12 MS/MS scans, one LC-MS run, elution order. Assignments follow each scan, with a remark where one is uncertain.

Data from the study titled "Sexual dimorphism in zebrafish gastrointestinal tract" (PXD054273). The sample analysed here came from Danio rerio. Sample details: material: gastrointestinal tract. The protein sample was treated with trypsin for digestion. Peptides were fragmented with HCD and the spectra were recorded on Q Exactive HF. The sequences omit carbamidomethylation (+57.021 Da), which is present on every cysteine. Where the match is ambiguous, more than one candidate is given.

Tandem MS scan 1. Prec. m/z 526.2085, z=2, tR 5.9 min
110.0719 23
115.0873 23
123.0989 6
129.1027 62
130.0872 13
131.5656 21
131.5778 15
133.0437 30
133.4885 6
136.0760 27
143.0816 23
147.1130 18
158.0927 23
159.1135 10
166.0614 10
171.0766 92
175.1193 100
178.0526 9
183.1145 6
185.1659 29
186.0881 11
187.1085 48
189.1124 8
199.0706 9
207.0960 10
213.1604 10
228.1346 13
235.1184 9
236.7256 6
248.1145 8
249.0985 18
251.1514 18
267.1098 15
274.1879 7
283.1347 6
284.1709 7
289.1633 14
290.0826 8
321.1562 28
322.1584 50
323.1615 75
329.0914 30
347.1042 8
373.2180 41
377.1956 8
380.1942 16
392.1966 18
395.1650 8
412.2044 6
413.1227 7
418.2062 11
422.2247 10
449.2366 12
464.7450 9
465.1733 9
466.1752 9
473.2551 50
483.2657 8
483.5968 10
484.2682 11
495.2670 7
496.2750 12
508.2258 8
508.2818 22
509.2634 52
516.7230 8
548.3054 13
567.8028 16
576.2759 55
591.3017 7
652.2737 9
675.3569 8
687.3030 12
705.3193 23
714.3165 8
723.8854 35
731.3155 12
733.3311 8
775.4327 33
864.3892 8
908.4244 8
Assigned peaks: imm C(cam) at 133.0437, y1-NH3 at 158.0927, y1 at 175.1193, y2 at 289.1633, b3-H2O at 329.0914, b3 at 347.1042, y3 at 418.2062, y5 at 576.2759, y6-H2O at 687.3030, y6 at 705.3193
Call: EGCEGTENR
Confidence in the match: 80%
Other possibilities: another sequence or form (confidence 20%)

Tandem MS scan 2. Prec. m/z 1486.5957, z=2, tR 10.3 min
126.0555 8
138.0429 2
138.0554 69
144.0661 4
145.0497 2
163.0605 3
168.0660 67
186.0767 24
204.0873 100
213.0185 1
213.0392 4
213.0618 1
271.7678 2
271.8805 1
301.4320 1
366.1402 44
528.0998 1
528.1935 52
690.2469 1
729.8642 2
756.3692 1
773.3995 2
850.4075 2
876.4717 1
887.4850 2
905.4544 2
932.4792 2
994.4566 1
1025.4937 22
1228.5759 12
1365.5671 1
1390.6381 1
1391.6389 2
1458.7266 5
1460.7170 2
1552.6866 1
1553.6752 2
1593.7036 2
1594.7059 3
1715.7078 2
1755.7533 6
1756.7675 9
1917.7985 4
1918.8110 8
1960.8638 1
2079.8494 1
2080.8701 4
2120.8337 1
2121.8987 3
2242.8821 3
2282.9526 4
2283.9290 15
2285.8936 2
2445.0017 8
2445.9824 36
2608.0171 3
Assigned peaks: none
Call: unidentified

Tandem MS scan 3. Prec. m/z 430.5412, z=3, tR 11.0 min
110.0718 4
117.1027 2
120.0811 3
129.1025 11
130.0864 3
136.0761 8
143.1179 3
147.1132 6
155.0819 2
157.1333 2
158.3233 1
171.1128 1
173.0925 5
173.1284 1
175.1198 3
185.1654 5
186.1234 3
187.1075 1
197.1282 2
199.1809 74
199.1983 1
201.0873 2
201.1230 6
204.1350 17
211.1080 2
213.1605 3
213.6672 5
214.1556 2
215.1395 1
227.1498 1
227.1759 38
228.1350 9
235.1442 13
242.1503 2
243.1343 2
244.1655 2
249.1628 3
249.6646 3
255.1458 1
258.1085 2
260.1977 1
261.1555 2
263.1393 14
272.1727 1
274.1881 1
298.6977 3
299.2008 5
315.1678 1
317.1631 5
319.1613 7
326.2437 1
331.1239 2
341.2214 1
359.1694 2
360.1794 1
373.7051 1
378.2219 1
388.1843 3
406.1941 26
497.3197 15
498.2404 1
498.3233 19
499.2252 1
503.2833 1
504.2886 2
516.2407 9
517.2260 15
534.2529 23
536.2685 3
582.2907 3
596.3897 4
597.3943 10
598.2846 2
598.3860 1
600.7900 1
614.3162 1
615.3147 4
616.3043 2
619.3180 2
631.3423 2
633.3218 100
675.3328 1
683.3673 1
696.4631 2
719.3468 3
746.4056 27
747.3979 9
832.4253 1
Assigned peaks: imm H at 110.0718, imm F at 120.0811, y1-H2O at 129.1025, y1-NH3 at 130.0864, y1 at 147.1132, a2 at 173.0925, b2 at 201.0873, y2 at 261.1555, y6^2 at 360.1794, y9-H2O^2 at 536.2685, y5 at 582.2907, y10-H2O^2 at 600.7900, y6 at 719.3468, y7 at 832.4253
Call: AEEQIHSSFNK
Confidence in the match: 75%
Other possibilities: another sequence or form (confidence 25%)

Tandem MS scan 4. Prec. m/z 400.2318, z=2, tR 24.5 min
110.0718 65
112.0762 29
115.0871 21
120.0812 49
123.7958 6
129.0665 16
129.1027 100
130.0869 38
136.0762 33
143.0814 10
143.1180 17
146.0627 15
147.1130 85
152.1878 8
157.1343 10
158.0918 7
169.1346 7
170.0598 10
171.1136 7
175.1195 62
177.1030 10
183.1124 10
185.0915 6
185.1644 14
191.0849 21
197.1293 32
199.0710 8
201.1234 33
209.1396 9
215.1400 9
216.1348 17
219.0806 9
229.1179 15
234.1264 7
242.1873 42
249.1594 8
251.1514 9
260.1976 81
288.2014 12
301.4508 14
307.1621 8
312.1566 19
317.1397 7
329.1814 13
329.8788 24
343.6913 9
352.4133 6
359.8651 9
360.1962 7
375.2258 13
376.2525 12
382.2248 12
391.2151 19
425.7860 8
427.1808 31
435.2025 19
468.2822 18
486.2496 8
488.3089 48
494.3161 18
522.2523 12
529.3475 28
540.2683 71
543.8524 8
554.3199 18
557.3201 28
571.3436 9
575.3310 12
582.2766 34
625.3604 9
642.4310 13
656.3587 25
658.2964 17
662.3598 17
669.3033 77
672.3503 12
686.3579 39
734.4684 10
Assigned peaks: y1-H2O at 129.1027, y1-NH3 at 130.0869, y1 at 147.1130, b2 at 199.0710, y2-H2O at 242.1873, y2 at 260.1976, b3 at 312.1566, b4 at 427.1808, y4 at 488.3089, b5-H2O at 522.2523, b5 at 540.2683
Call: (-17.03)-QSIDLLK
Confidence in the match: 25%
Other possibilities: (-17.03)-QSLDLLK (confidence 25%); another sequence or form (confidence 50%)

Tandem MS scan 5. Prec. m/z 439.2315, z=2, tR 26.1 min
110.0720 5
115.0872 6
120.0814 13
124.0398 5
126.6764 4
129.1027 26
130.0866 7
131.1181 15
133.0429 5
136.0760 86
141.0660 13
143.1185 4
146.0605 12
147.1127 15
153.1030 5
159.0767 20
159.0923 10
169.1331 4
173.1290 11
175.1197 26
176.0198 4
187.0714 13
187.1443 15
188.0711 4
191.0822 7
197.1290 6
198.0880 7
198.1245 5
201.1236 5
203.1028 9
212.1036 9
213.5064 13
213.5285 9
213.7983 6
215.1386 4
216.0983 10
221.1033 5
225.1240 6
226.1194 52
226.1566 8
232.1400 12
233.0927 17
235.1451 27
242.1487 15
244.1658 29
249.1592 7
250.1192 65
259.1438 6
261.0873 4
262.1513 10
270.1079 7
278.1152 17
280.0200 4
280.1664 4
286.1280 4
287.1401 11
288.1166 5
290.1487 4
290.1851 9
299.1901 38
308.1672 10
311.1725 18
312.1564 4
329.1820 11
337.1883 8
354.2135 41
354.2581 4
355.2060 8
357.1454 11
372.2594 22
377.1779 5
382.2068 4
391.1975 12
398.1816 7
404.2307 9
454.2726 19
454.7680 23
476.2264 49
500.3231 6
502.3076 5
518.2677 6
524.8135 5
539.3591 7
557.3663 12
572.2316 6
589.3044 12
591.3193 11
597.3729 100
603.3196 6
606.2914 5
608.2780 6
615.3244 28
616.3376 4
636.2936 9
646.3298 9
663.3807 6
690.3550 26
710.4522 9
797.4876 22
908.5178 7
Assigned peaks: none
Call: none found

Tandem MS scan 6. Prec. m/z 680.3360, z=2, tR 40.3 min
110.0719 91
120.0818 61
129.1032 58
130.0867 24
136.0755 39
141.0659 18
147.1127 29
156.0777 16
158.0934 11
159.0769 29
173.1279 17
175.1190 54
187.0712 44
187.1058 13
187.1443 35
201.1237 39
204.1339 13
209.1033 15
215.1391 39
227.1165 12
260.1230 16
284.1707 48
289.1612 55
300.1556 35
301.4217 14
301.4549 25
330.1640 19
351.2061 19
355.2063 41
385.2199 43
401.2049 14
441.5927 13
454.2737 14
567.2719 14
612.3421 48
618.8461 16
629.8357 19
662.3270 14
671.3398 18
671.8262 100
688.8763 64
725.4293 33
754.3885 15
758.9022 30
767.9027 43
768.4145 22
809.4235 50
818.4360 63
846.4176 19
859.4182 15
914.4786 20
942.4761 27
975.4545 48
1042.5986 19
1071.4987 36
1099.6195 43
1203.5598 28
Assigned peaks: y1-NH3 at 158.0934, y1 at 175.1190, y2 at 289.1612, b3 at 385.2199, precursor-H2O^2 at 671.3398, precursor-NH3^2 at 671.8262, y6 at 846.4176, a7 at 914.4786, b7 at 942.4761, y7 at 975.4545, b8 at 1071.4987, y9 at 1203.5598
Call: RLDELWEENR
Confidence in the match: 85%
Other possibilities: another sequence or form (confidence 15%)
PTMs: none; Molecular formula: C58H90N18O20; Residues whose order the peaks leave open: L2-D3, L5-E7

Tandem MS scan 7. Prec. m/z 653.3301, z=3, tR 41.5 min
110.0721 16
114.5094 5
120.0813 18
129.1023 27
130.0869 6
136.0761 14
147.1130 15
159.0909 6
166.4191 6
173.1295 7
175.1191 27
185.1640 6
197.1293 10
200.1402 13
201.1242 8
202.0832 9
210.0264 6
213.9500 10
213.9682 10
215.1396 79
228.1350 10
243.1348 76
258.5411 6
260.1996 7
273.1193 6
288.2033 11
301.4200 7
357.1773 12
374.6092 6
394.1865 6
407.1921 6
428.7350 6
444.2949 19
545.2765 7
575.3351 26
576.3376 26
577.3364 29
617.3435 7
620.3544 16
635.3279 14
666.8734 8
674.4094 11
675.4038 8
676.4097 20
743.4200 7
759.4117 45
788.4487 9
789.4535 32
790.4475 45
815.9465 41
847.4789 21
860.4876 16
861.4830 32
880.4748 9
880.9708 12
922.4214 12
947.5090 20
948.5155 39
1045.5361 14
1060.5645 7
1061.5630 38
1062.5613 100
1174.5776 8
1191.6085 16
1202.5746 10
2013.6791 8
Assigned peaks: none
Call: none found

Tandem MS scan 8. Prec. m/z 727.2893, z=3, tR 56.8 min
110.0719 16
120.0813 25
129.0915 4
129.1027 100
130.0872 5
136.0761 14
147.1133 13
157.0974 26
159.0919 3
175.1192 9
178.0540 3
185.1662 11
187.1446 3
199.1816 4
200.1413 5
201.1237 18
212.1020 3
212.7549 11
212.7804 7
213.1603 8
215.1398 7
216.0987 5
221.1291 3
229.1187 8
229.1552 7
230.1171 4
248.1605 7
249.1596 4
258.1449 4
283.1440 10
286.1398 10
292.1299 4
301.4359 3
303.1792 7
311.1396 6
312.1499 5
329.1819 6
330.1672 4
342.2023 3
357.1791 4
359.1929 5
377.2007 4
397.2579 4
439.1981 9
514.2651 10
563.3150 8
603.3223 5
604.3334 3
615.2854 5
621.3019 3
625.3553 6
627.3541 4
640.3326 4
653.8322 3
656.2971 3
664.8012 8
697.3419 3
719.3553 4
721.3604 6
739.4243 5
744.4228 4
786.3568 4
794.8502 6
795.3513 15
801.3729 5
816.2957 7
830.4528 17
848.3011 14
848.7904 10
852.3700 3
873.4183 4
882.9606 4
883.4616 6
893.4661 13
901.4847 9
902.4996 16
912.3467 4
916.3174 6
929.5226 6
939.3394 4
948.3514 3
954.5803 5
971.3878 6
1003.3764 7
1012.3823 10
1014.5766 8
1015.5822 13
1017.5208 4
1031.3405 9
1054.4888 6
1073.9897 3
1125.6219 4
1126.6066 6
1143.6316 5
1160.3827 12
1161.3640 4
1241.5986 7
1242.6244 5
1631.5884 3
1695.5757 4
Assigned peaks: none
Call: no reliable match

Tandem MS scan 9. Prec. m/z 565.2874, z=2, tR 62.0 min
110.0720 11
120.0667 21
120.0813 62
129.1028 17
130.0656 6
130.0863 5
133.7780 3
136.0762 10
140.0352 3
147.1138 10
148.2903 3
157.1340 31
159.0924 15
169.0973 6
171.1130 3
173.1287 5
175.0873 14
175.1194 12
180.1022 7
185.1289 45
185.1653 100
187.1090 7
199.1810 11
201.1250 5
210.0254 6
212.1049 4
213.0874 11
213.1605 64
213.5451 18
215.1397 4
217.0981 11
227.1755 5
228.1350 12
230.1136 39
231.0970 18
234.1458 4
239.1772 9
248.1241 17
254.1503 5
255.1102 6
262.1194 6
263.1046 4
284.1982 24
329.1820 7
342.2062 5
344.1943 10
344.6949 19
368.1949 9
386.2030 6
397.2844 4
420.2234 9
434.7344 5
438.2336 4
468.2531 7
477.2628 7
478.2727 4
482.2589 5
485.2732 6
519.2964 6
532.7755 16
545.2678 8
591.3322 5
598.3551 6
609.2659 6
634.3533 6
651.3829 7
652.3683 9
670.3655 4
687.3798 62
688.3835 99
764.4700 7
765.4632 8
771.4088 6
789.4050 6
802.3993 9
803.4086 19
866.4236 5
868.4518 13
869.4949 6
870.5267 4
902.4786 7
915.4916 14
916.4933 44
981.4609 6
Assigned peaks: imm F at 120.0813, y1-H2O at 129.1028, y1-NH3 at 130.0863, y1 at 147.1138, y2 at 234.1458, b2 at 262.1194, y7^2 at 386.2030, y4-H2O at 420.2234, y8^2 at 434.7344, y4 at 438.2336, b5 at 545.2678, y7 at 771.4088, y8 at 868.4518
Call: FNPSVFGFSK
Confidence in the match: 75%
Other possibilities: another sequence or form (confidence 25%)

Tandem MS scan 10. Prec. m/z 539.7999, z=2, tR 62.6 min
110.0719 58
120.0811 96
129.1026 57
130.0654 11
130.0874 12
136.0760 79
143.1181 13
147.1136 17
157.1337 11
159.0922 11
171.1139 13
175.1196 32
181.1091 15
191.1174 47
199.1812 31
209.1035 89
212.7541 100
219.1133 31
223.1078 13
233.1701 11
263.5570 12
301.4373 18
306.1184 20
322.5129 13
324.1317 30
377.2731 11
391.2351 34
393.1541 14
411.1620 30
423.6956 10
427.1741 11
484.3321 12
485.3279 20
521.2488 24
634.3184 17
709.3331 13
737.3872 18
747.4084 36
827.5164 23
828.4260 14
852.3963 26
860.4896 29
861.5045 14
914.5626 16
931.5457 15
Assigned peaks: imm F at 120.0811, y1-H2O at 129.1026, y1-NH3 at 130.0874, y1 at 147.1136, a2 at 191.1174, b2 at 219.1133, y3 at 391.2351, y5 at 634.3184, y6 at 747.4084, y7 at 860.4896
Call: FAILNEPFK
Confidence in the match: 45%
Other possibilities: FAIINEPFK (confidence 45%)

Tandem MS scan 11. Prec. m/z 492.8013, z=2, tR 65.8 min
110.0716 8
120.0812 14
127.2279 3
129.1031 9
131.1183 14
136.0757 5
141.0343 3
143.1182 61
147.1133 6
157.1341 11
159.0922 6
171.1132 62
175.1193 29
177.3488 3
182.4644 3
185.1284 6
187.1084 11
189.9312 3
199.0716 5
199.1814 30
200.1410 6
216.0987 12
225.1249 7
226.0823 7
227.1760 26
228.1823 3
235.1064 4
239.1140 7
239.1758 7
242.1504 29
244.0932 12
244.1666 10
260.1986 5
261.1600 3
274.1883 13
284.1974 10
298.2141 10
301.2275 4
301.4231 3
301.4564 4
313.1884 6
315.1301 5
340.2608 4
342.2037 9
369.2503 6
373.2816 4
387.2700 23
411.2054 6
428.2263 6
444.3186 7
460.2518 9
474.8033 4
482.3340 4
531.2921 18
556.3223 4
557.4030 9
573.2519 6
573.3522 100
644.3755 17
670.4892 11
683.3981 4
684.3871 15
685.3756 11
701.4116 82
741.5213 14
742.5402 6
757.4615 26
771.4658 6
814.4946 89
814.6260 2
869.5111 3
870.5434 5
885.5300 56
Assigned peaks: a2 at 143.1182, int. AL-CO at 157.1341, imm W at 159.0922, b2 at 171.1132, y1 at 175.1193, int. AL at 185.1284, int. LQ at 242.1504, y2 at 274.1883, b3 at 284.1974, int. ALQ at 313.1884, y3 at 387.2700, y4-NH3 at 556.3223, y4 at 573.3522, y5-NH3 at 684.3871, y5 at 701.4116, y6 at 814.4946, y7 at 885.5300
Call: VALQWLVR
Confidence in the match: 98%
Other possibilities: none
PTMs: none; Molecular formula: C47H77N13O10; Residues whose order the peaks leave open: none

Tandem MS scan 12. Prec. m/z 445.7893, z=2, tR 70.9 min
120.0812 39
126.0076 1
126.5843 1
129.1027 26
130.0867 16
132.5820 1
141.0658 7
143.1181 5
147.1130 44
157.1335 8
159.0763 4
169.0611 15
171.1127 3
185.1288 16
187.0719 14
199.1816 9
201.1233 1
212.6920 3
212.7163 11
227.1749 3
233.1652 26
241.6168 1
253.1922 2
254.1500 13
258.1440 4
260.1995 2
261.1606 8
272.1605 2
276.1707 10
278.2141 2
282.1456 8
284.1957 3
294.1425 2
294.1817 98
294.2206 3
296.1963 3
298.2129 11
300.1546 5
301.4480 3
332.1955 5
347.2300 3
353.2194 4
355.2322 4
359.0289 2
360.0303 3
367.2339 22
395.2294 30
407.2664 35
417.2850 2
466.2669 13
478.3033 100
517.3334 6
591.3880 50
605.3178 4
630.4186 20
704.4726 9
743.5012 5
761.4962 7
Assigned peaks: imm F at 120.0812, y1-H2O at 129.1027, y1-NH3 at 130.0867, y1 at 147.1130, a2 at 233.1652, int. GLS at 258.1440, y2 at 260.1995, b2 at 261.1606, int. LLG at 284.1957, y3 at 347.2300, y5 at 517.3334, y6 at 630.4186, y7 at 743.5012
Call: FLLGLSLK
Confidence in the match: 85%
Other possibilities: another sequence or form (confidence 15%)
PTMs: none; Molecular formula: C44H75N9O10; Residues whose order the peaks leave open: G4-L5